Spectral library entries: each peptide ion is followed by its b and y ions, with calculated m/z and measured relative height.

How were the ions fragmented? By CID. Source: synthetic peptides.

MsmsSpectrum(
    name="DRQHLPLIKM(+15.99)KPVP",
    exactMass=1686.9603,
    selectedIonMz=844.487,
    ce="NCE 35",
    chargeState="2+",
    ms2=[(272.135, 1, "b2"), (312.192, 1, "y3"), (400.194, 1, "b3"), (430.741, 1, "b7 2+"), (440.287, 1, "y4"), (471.296, 1, "y8 2+"), (487.283, 1, "b8 2+"), (537.253, 3, "b4"), (551.330, 1, "b9 2+"), (576.365, 1, "y10 2+"), (587.322, 2, "y5"), (650.337, 21, "b5"), (688.895, 11, "b11 2+"), (708.923, 1, "y12 2+"), (715.417, 6, "y6"), (737.422, 5, "b12 2+"), (747.390, 3, "b6"), (786.956, 100, "b13 2+"), (786.974, 100, "y13 2+"), (828.501, 3, "y7"), (860.474, 4, "b7"), (941.585, 1, "y8"), (973.558, 13, "b8"), (1038.638, 10, "y9"), (1101.653, 7, "b9"), (1151.722, 2, "y10"), (1248.688, 3, "b10"), (1288.781, 1, "y11"), (1376.783, 4, "b11"), (1416.840, 1, "y12"), (1473.836, 1, "b12"), (1572.904, 1, "b13"), (1572.941, 1, "y13")]
)

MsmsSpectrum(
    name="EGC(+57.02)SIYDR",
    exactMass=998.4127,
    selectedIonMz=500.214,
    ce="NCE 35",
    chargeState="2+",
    ms2=[(175.119, 3, "y1"), (187.071, 1, "b2"), (290.146, 15, "y2"), (327.166, 1, "y5 2+"), (347.102, 3, "b3"), (407.182, 7, "y6 2+"), (434.134, 1, "b4"), (435.692, 2, "y7 2+"), (453.209, 100, "y3"), (547.218, 3, "b5"), (566.293, 13, "y4"), (653.325, 18, "y5"), (710.281, 1, "b6"), (813.356, 1, "y6"), (825.308, 1, "b7"), (870.377, 1, "y7")]
)

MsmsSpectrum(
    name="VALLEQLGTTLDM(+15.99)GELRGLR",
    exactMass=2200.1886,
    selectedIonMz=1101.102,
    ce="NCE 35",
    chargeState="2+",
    ms2=[(345.224, 5, "y3"), (397.281, 3, "b4"), (501.326, 2, "y4"), (526.324, 3, "b5"), (588.314, 1, "y10 2+"), (614.410, 20, "y5"), (638.838, 3, "y11 2+"), (654.382, 11, "b6"), (689.361, 2, "y12 2+"), (717.872, 2, "y13 2+"), (743.452, 2, "y6"), (767.466, 16, "b7"), (774.414, 3, "y14 2+"), (800.474, 5, "y7"), (824.488, 11, "b8"), (838.443, 15, "y15 2+"), (902.965, 3, "y16 2+"), (925.535, 7, "b9"), (947.509, 100, "y8"), (957.504, 4, "b18 2+"), (959.507, 4, "y17 2+"), (1016.049, 3, "y18 2+"), (1026.583, 12, "b10"), (1051.567, 10, "y19 2+"), (1062.536, 7, "y9"), (1139.667, 6, "b11"), (1175.620, 2, "y10"), (1254.694, 28, "b12"), (1276.668, 1, "y11"), (1377.715, 2, "y12"), (1401.729, 2, "b13"), (1434.737, 2, "y13"), (1458.751, 1, "b14"), (1547.821, 1, "y14"), (1587.793, 2, "b15"), (1675.880, 1, "y15"), (1700.878, 1, "b16"), (1856.979, 3, "b17"), (1914.000, 1, "b18"), (1918.006, 1, "y17")]
)

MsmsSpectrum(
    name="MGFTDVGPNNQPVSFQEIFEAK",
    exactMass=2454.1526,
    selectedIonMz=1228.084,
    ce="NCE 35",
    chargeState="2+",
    ms2=[(347.193, 1, "y3"), (437.185, 1, "b4"), (494.261, 11, "y4"), (552.212, 3, "b5"), (607.345, 7, "y5"), (651.281, 9, "b6"), (708.302, 7, "b7"), (736.388, 7, "y6"), (805.355, 1, "b8"), (825.910, 1, "y14 2+"), (864.446, 9, "y7"), (874.436, 7, "y15 2+"), (902.947, 16, "y16 2+"), (919.398, 3, "b9"), (952.481, 24, "y17 2+"), (1009.995, 2, "y18 2+"), (1011.515, 11, "y8"), (1033.441, 4, "b10"), (1060.518, 2, "y19 2+"), (1098.547, 46, "y9"), (1134.053, 5, "y20 2+"), (1161.499, 27, "b11"), (1162.563, 15, "y21 2+"), (1197.615, 5, "y10"), (1258.552, 1, "b12"), (1294.668, 100, "y11"), (1357.620, 15, "b13"), (1422.726, 9, "y12"), (1444.653, 3, "b14"), (1536.769, 6, "y13"), (1591.721, 2, "b15"), (1650.812, 2, "y14"), (1719.780, 3, "b16"), (1747.865, 20, "y15"), (1804.886, 48, "y16"), (1848.822, 3, "b17"), (1903.955, 3, "y17"), (1961.906, 8, "b18")]
)

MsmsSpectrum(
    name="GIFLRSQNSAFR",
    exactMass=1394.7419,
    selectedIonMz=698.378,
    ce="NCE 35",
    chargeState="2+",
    ms2=[(318.181, 20, "b3"), (322.187, 10, "y2"), (337.703, 2, "b6 2+"), (393.224, 8, "y3"), (405.199, 1, "y7 2+"), (431.265, 6, "b4"), (480.257, 20, "y4"), (483.249, 10, "y8 2+"), (502.270, 12, "b9 2+"), (537.788, 9, "b10 2+"), (539.791, 18, "y9 2+"), (587.366, 28, "b5"), (594.299, 20, "y5"), (611.322, 8, "b11 2+"), (613.325, 17, "y10 2+"), (669.867, 23, "y11 2+"), (674.398, 19, "b6"), (722.358, 25, "y6"), (802.457, 11, "b7"), (809.390, 100, "y7"), (916.500, 19, "b8"), (965.491, 3, "y8"), (1003.532, 15, "b9"), (1074.569, 40, "b10"), (1078.575, 1, "y9"), (1221.637, 45, "b11"), (1225.644, 1, "y10")]
)

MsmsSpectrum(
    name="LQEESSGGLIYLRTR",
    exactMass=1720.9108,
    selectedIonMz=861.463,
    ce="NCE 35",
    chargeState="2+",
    ms2=[(242.150, 1, "b2"), (276.167, 11, "y2"), (371.193, 5, "b3"), (432.268, 2, "y3"), (467.795, 3, "y7 2+"), (496.306, 7, "y8 2+"), (500.235, 4, "b4"), (524.817, 8, "y9 2+"), (545.352, 8, "y4"), (568.333, 7, "y10 2+"), (587.267, 4, "b5"), (611.849, 100, "y11 2+"), (674.299, 4, "b6"), (676.370, 94, "y12 2+"), (708.415, 17, "y5"), (723.883, 4, "b13 2+"), (731.321, 1, "b7"), (740.891, 28, "y13 2+"), (774.407, 2, "b14 2+"), (788.342, 10, "b8"), (821.499, 12, "y6"), (901.426, 5, "b9"), (934.583, 3, "y7"), (991.605, 5, "y8"), (1014.510, 6, "b10"), (1048.626, 7, "y9"), (1135.658, 5, "y10"), (1177.573, 4, "b11"), (1222.690, 6, "y11"), (1290.658, 2, "b12"), (1351.733, 1, "y12"), (1446.759, 22, "b13"), (1480.775, 3, "y13"), (1547.806, 14, "b14")]
)

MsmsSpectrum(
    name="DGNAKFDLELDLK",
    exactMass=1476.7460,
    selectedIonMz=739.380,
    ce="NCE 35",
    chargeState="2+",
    ms2=[(260.197, 28, "y2"), (287.099, 7, "b3"), (317.153, 1, "b6 2+"), (358.136, 20, "b4"), (374.667, 1, "b7 2+"), (375.224, 8, "y3"), (423.234, 2, "y7 2+"), (431.209, 1, "b8 2+"), (486.231, 6, "b5"), (488.308, 18, "y4"), (495.730, 1, "b9 2+"), (552.272, 3, "b10 2+"), (560.816, 9, "y9 2+"), (596.335, 7, "y10 2+"), (609.786, 8, "b11 2+"), (617.350, 10, "y5"), (633.299, 18, "b6"), (653.356, 10, "y11 2+"), (666.328, 3, "b12 2+"), (681.867, 97, "y12 2+"), (730.435, 100, "y6"), (748.326, 11, "b7"), (845.461, 29, "y7"), (861.410, 13, "b8"), (990.453, 18, "b9"), (992.530, 88, "y8"), (1103.537, 14, "b10"), (1120.625, 24, "y9"), (1191.662, 6, "y10"), (1218.564, 65, "b11"), (1331.648, 14, "b12")]
)